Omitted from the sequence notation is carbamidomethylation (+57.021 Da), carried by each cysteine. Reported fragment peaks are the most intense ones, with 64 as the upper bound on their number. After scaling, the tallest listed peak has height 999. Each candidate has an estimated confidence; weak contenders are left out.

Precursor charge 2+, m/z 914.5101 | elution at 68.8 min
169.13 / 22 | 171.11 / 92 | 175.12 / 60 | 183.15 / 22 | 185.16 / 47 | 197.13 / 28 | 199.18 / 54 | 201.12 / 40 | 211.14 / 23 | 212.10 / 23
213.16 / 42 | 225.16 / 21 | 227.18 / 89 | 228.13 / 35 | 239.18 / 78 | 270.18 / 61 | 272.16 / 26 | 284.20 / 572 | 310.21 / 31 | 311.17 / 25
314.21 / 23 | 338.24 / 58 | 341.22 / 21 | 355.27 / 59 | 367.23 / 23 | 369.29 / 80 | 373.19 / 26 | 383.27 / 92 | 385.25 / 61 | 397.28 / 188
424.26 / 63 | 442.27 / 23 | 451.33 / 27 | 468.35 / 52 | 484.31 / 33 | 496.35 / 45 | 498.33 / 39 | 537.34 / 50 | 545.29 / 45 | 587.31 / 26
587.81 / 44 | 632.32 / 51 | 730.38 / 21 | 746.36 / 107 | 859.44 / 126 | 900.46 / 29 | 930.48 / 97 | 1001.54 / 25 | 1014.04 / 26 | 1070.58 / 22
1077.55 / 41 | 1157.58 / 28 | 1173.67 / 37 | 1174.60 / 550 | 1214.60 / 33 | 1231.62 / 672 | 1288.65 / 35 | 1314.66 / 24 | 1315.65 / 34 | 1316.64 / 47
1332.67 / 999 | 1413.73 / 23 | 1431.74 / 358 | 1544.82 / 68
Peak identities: 171.11 is b2; 175.12 is y1; 183.15 is PL-28 internal; 185.16 is LV-28 internal; 199.18 is LL-28 internal; 201.12 is VT internal; 211.14 is PL internal; 213.16 is LV internal; 227.18 is LL internal; 228.13 is LN internal; 284.20 is b3; 314.21 is LVT internal; 369.29 is a4; 373.19 is GPFA internal; 385.25 is y3; 397.28 is b4; 468.35 is a5; 496.35 is b5; 545.29 is y4; 587.81 is y10^2+; 632.32 is y5; 746.36 is y6; 859.44 is y7; 930.48 is y8; 1077.55 is y9; 1157.58 is y10-17; 1174.60 is y10; 1214.60 is y11-17; 1231.62 is y11; 1314.66 is y12-18; 1315.65 is y12-17; 1332.67 is y12; 1413.73 is y13-18; 1431.74 is y13; 1544.82 is y14
Assignment: GLLLVTGPFALNSCPLR, probability 99%
Calculated mass: 1827.0077 Da
Precursor error: -1.1 ppm
Matched intensity: 82%
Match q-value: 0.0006
Source protein: Large ribosomal subunit protein eL6 (RpL6, Q9V9W3)
Precursor neutral mass: 1827.006 Da
Residues the ladder does not order: G1-L2, P15-L16

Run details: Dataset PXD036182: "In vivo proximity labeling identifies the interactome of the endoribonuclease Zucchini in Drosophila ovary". Source organism: Drosophila melanogaster. Sample conditions: material: ovary; genotype: transgenic Zucchini-TurboID; treatment: bait: Zucchini-TurboID; extract: streptavidin-enriched biotinylated peptides. Cleavage enzyme: trypsin. Run on Orbitrap Eclipse, fragmented with HCD.